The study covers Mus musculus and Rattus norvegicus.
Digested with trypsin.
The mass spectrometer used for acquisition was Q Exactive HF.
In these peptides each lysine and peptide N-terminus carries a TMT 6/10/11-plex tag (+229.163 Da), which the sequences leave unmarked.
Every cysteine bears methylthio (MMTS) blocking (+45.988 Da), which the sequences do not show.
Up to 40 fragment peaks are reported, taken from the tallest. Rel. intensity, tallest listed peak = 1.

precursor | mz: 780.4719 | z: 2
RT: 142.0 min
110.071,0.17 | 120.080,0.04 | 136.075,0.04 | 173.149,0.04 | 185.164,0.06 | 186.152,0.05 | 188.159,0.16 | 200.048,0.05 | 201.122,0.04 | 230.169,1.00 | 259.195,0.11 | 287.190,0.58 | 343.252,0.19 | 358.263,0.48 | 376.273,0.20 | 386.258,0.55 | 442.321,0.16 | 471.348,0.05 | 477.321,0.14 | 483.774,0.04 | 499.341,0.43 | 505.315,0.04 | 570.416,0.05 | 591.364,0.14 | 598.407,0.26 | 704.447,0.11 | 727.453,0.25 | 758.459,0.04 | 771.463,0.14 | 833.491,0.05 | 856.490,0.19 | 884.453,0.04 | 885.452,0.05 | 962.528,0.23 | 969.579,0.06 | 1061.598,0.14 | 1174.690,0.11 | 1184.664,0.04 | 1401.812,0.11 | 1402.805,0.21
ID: GVLVEEINTK
Conf.: very high, 99%
Modified residues: only the fixed ones
Elemental formula: C64[13C]8H124N14[15N]2O21
Mass error: -2.8 ppm
Bonds covered: 9 of 9
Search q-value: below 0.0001
Protein: Microtubule-actin cross-linking factor 1 (Macf1, D3ZHV2)
Protein positions: 2313-2322
Taxon: Rattus norvegicus
Neutral mass: 1558.929 Da
Residues whose order the peaks leave open: none
Ion assignments: 230.169 is intact tag, 259.195 is a1, 287.190 is b1, 358.263 is a2, 376.273 is y1, 386.258 is b2, 471.348 is a3, 477.321 is y2, 499.341 is b3, 570.416 is a4, 591.364 is y3, 598.407 is b4, 704.447 is y4, 727.453 is b5, 771.463 is p-H2O++, 833.491 is y5, 856.490 is b6, 962.528 is y6, 969.579 is b7, 1061.598 is y7, 1174.690 is y8, 1184.664 is b9